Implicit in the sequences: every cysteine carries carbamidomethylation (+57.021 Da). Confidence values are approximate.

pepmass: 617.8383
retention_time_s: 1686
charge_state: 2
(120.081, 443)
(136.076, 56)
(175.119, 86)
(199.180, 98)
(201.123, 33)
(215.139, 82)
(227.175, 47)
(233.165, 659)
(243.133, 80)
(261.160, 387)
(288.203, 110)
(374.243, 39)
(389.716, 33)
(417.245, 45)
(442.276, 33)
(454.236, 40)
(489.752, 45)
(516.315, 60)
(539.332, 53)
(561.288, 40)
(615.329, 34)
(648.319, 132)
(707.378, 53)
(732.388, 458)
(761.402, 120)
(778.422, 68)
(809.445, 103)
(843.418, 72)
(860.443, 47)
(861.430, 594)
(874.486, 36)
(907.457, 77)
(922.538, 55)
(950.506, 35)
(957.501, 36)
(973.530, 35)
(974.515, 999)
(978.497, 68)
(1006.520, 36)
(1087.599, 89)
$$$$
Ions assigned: 974.515 y8; 233.165 a2; 861.430 y7; 732.388 y6; 120.081 immonium F; 261.160 b2; 288.203 y2; 199.180 internal LL-CO; 1087.599 y9; 175.119 y1; 215.139 internal LQ(deam)-CO; 243.133 internal LQ(deam); 843.418 y7-H2O; 516.315 y4; 227.175 internal LL; 417.245 y3; 374.243 b3; 201.123 internal TV
Top hit: FLLQ(deam)DTVELR, 0.99
Chemical formula: C56H91N13O18
Calculated mass: 1233.6605 Da
Explained intensity: 78%
Protein: Eukaryotic translation initiation factor 4 gamma 2 (EIF4G2, P78344)
Organism: Homo sapiens
Residues whose order the peaks leave open: D5-T6
Probably co-isolated: ERNPPLAEALLSGDLEK (3+), giving 561.288 y5; 648.319 y6; 707.378 b6; 761.402 y7; 778.422 b7; 874.486 y8; 907.457 b8; 978.497 b9

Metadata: The sample was taken from Homo sapiens. The sample: run type: fraction series; strain: HEK293; material: cells; fraction: 08. The protease used was trypsin. MS/MS fragmentation: HCD.